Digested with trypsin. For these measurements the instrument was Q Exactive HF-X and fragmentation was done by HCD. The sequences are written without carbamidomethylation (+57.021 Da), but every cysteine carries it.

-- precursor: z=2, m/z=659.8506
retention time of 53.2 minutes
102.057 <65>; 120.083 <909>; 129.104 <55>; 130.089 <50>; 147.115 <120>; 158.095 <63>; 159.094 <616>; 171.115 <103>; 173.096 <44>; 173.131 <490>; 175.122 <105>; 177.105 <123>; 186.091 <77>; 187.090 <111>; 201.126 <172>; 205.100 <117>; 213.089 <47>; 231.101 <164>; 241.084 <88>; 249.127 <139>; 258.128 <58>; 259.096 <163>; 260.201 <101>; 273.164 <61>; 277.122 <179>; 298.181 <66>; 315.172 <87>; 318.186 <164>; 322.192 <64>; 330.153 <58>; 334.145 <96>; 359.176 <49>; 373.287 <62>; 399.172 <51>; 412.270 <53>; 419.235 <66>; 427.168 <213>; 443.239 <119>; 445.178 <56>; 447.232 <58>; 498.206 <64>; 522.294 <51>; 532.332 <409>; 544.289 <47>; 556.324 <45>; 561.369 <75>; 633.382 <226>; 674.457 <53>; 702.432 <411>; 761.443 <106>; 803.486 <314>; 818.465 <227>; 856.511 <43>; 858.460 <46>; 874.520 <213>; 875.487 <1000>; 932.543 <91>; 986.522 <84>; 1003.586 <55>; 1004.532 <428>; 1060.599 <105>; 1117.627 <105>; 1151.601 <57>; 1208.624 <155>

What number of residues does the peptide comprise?
11 residues.

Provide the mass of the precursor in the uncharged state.
1317.687 Da. Working: subtract the proton mass 1.00728 from the m/z, then multiply by 2.

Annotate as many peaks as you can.
147.115 y1 +K
260.201 y2 +I
373.287 y3 +I
702.432 y6 +PTM
803.486 y7 +T
874.520 y8 +A
1060.599 y9 +W
259.096 b2 +EE
445.178 b3 +W
129.104 y1-H2O
130.089 y1-NH3
856.511 y8-H2O
522.294 y9-NH3 2+
241.084 b2-H2O
427.168 b3-H2O
498.206 b4-H2O
102.057 a1
231.101 a2
330.153 int(PTM)
359.176 int(WAT)
443.239 int(PTMI)
556.324 int(PTMII)
159.094 immonium W

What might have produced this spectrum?
  EEWATPTMIIK 99%
Probable second peptide in the scan: SINAEEISTIIK (2+, m/z 659.38): b2 201.126, b3 315.172, y5 561.369, y6 674.457, y8 932.543, y9 1003.586, y10 1117.627